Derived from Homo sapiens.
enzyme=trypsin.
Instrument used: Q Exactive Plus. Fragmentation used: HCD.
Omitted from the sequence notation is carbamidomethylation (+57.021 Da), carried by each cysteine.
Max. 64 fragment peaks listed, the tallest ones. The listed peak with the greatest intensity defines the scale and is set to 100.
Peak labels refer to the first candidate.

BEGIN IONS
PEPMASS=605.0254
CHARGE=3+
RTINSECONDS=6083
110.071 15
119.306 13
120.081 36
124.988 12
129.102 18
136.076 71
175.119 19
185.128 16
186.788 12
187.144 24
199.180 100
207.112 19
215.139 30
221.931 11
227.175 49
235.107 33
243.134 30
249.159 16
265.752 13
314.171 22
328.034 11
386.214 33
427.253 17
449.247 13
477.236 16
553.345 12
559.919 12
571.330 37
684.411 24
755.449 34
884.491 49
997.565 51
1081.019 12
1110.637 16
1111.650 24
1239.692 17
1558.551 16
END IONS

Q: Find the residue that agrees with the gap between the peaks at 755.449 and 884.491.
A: A residue mass of 129.043, that of glutamate (E), matches the observed gap of 129.042.

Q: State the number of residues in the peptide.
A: Number of residues: 16.

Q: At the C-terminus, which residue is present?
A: Arginine (R).

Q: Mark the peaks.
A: {"y1": 175.12, "y3": 386.21, "y5": 571.33, "y6": 684.41, "y7": 755.45, "y8": 884.49, "y9": 997.57, "y11": 1239.69, "b2": 227.18, "b10-H2O": 1111.65, "a2": 199.18, "internal AL": 185.13, "internal YA-CO": 207.11, "internal LE-CO": 215.14, "internal YA": 235.11, "internal LE": 243.13, "internal ALE": 314.17, "internal ALEI": 427.25, "internal YALE": 477.24, "immonium Y": 136.08}

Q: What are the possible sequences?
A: LLYALEIIEALGKPNR
Chance of being right: 99%

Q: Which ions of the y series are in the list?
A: y1, y3, y5, y6, y7, y8, y9 and y11.

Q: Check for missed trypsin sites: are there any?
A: No site was missed.

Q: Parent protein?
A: Ubiquitin carboxyl-terminal hydrolase 34 (USP34, Q70CQ2), residues 1437 to 1452.

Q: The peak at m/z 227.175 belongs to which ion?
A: At m/z 227.175: b2, corresponding to the first 2 residues (LL), charge 1+.